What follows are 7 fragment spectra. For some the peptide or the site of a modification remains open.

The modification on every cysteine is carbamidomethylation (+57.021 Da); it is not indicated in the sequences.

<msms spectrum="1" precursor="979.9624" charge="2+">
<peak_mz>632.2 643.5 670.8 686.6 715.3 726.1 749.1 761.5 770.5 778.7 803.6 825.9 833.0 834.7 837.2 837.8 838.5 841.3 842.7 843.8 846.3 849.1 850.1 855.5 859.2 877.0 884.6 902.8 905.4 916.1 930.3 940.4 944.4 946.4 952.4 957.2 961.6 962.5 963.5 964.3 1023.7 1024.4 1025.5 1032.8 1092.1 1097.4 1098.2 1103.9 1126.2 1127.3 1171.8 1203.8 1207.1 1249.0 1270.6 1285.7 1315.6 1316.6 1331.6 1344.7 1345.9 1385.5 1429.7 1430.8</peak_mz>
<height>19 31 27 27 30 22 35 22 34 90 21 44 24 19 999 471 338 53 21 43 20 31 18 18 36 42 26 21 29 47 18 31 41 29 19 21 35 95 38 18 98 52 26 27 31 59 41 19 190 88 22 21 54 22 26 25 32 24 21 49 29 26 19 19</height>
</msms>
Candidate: unidentified
Precursor neutral mass: 1957.910 Da

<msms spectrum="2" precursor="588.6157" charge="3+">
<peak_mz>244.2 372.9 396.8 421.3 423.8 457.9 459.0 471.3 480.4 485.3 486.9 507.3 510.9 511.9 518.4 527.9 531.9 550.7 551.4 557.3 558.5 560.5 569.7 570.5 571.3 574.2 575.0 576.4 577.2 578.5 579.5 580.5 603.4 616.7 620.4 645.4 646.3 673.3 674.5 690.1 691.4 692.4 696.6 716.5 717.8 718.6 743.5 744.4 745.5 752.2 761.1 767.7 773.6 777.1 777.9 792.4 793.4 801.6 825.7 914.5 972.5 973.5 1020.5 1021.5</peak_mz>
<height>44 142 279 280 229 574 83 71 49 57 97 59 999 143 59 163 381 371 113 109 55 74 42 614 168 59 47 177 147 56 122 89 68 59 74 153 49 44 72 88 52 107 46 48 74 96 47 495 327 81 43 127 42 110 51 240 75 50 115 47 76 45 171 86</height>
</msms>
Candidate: HSSSVFVPMPAWAHNP
Chance of being right: 85%
Competing matches: another sequence or form (prob. 15%)
Organism: Chlamydomonas reinhardtii; Precursor neutral mass: 1762.825 Da
Interpreted peaks:
- 372.9: b7^2
- 396.8: y7^2
- 421.3: b8^2
- 486.9: b9^2
- 510.9: y9^2
- 550.7: b15^3
- 560.5: y10^2
- 645.4: b6
- 646.3: b6+i
- 744.4: b7
- 767.7: b14^2
- 792.4: y7
- 793.4: y7+i
- 972.5: b9
- 973.5: b9+i
- 1020.5: y9
- 1021.5: y9+i

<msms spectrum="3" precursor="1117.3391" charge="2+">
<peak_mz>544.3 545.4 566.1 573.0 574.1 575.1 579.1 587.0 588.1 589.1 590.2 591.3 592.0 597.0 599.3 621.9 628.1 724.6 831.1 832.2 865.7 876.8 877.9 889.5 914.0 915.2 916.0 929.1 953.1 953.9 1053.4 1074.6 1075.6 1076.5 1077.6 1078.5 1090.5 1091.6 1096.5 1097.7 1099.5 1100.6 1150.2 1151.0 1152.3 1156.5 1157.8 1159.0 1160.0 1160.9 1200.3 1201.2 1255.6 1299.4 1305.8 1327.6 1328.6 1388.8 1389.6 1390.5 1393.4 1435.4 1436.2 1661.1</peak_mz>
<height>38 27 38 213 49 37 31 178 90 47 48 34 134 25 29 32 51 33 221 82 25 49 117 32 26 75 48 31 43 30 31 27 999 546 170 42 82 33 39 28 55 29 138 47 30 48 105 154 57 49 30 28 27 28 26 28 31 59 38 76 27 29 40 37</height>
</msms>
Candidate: unknown
Precursor neutral mass: 2232.664 Da

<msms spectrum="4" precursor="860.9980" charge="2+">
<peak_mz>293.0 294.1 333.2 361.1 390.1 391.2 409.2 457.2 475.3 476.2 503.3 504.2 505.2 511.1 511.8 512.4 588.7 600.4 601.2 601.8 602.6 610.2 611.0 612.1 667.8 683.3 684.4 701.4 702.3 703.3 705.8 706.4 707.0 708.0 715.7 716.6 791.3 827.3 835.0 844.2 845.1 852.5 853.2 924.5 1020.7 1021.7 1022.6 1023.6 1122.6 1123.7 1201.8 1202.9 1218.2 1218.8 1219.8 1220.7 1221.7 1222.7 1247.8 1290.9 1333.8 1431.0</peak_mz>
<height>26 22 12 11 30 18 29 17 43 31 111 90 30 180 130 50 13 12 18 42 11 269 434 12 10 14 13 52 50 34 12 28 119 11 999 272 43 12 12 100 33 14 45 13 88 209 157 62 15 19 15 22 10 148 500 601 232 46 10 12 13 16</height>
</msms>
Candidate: YGAALFVLGAGLLSGRR
Chance of being right: 60%
Competing matches: another sequence or form (prob. 40%)
Precursor neutral mass: 1719.981 Da
Interpreted peaks:
- 475.3: y4
- 701.4: y6
- 706.4: y14-H2O^2
- 715.7: y14^2
- 1020.7: b11
- 1218.8: a13

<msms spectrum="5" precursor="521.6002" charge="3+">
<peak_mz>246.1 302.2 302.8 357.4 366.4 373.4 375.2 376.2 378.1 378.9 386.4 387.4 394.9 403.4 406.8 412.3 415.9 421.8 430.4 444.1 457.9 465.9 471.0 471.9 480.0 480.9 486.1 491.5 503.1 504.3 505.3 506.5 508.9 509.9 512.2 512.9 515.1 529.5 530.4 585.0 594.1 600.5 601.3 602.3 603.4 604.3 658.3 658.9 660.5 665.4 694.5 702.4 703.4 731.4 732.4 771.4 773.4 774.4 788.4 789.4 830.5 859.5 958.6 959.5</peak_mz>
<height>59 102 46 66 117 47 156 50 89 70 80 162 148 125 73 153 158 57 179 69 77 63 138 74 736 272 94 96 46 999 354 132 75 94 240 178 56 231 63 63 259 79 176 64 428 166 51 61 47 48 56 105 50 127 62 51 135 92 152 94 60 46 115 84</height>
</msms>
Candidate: KDEAAKLTAEMEAR
Chance of being right: 45%
Competing matches: another sequence or form (prob. 55%)
Precursor neutral mass: 1561.779 Da
Interpreted peaks:
- 246.1: y2
- 375.2: y3
- 376.2: y3+i
- 444.1: b4
- 529.5: b10^2
- 660.5: y12^2

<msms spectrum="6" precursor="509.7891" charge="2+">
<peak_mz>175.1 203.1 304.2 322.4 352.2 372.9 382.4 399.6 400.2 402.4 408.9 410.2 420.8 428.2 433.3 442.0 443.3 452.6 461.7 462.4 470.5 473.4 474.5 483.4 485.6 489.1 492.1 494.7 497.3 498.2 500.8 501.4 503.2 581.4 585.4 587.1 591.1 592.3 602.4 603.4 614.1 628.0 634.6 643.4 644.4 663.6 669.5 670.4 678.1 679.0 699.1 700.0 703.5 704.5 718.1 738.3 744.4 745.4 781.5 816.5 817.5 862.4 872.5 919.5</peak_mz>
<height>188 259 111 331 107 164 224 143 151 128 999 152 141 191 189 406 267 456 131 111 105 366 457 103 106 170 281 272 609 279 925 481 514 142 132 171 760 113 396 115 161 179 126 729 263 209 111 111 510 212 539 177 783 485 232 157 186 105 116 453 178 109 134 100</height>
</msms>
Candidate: AMLTEAVRK
Chance of being right: 98%
Competing matches: n/a
Organism: Chlamydomonas reinhardtii; Precursor neutral mass: 1017.564 Da
Interpreted peaks:
- 175.1: a2
- 203.1: b2
- 352.2: y6^2
- 402.4: y3
- 408.9: y7^2
- 473.4: y4
- 474.5: y8^2
- 500.8: precursor-H2O^2
- 602.4: y5
- 603.4: y5+i
- 703.5: y6
- 816.5: y7
- 817.5: y7+i
- 872.5: b8

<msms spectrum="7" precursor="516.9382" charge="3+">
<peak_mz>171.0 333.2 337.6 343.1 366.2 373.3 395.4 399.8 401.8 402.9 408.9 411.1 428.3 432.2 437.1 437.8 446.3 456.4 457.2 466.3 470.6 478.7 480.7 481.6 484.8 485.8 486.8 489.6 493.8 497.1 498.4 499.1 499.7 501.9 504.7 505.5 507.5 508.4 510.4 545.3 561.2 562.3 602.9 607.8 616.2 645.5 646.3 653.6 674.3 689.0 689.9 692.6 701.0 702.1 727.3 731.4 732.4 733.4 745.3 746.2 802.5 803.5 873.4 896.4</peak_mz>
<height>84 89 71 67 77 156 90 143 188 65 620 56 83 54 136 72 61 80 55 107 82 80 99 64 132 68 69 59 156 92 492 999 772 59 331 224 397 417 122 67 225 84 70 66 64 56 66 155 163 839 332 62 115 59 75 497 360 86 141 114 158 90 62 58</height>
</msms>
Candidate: ATATSDGAAAARTSVAK
Chance of being right: 90%
Competing matches: n/a
Organism: Chlamydomonas reinhardtii; Precursor neutral mass: 1547.793 Da
Interpreted peaks:
- 408.9: b10^2
- 432.2: b5
- 437.8: y9^2
- 501.9: y11^2
- 505.5: y5
- 602.9: y13^2
- 653.6: y14^2
- 689.0: y15^2

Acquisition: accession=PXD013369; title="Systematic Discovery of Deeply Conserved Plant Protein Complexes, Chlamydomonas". Species of origin: Chlamydomonas reinhardtii. Proteins were proteolysed with trypsin. Fragments were measured at unit resolution, so match them within 0.5 m/z.